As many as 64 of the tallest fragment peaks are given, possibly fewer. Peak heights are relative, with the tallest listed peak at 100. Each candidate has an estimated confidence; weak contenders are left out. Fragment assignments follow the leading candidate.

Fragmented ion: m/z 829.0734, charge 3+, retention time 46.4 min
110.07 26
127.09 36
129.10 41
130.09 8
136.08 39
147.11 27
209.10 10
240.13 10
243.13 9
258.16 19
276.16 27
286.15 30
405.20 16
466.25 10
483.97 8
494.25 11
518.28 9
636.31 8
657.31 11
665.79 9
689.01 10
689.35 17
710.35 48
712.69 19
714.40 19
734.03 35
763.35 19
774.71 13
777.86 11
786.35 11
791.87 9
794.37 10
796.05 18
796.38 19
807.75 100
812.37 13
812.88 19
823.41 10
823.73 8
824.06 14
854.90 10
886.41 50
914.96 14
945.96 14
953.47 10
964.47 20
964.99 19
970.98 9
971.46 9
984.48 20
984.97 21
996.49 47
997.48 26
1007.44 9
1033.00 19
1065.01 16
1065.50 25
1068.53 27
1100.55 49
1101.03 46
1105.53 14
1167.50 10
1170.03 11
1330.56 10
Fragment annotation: y1 at 147.11 | y2 at 276.16 | y3 at 405.20 | y4 at 518.28 | y6 at 714.40 | y15^2 at 914.96 | y16^2 at 996.49 | y17^2 at 1065.01 | y17^3 at 710.35 | y18^2 at 1100.55 | y19^3 at 796.05 | b2 at 286.15 | b4 at 494.25 | b5 at 657.31 | b6 at 786.35 | b12^2 at 763.35 | b13^2 at 812.88 | b14^2 at 886.41 | b16^2 at 984.48 | b18^2 at 1105.53 | y1-H2O at 129.10 | y1-NH3 at 130.09 | y18-CH4SO^2 at 1068.53 | a2 at 258.16 | precursor-NH3^3 at 823.41 | immonium H at 110.07 | immonium Y at 136.08 | y17^2 M+1 at 1065.50
Interpretation: VWAHYEERPVEEVM[Oxidation]PVLEEK
Estimated probability: 0.99
Alternatives: none close
Elemental formula: C112H169N27O35S
Precursor mass error: -0.5 ppm
Matched intensity: 52%
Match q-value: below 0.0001
Taxon: Mus musculus
Stretches of unproven order: E7-E12, P15-V16

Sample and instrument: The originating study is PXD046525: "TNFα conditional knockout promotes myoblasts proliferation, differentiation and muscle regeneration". The origin of the sample is Mus musculus. Nuclear/cytoplasmic protein kit extraction, sonication, acetone precipitation, trypsin digestion, DTT/IAA; nanoLC (EASY-nLC 1200, 25 cm C18, 90 min gradient) on Orbitrap Exploris 480 with FAIMS (-45/-65 V), DDA top-25 HCD. Sample conditions: material: primary myoblasts; genotype: floxed control (Tnf flox); time: 2 days differentiation; extract: nuclear protein fraction. Digest: trypsin. Acquisition details: instrument Orbitrap Exploris 480, fragmentation HCD.